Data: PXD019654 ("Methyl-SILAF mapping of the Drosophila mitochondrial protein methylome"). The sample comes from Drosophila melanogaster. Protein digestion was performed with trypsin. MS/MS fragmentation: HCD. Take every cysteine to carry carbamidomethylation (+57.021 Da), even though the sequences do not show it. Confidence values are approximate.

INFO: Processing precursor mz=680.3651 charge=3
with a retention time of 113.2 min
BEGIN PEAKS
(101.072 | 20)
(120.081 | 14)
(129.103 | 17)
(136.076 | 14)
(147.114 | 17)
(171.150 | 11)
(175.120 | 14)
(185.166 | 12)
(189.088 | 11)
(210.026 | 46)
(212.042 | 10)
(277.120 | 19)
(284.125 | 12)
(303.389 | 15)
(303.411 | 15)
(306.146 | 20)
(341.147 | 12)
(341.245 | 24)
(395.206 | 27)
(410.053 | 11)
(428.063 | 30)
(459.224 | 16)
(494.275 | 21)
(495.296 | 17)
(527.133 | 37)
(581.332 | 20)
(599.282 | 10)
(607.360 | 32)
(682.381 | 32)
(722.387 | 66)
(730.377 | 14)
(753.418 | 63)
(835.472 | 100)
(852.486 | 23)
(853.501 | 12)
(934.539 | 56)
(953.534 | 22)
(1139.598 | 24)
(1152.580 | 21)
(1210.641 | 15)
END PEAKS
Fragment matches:
- Imm-Q, 101.072
- y1-18, 129.103
- Imm-Y, 136.076
- y1, 147.114
- b2, 189.088
- b5, 459.224
- y5, 581.332
- b7-18, 599.282
- y6, 682.381
- b8, 730.377
- y7, 753.418
- y8, 852.486
- y9, 953.534
- y11, 1139.598
- y12, 1210.641
Putative IDs:
1) STQAASALVAGETVATGTYLK, probability 99%
Mods: none; Elemental formula: C88H147N23O32; Calculated mass: 2038.0582 Da; Explained intensity: 33%; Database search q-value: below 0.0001; From protein: RE13370p (Dmel\CG11370, Q9VNS3); Position in protein: 63-83; Species: Drosophila melanogaster; Residues whose order the peaks leave open: S1-T2, Q3-A5, S6-L8, G11-E12, G17-L20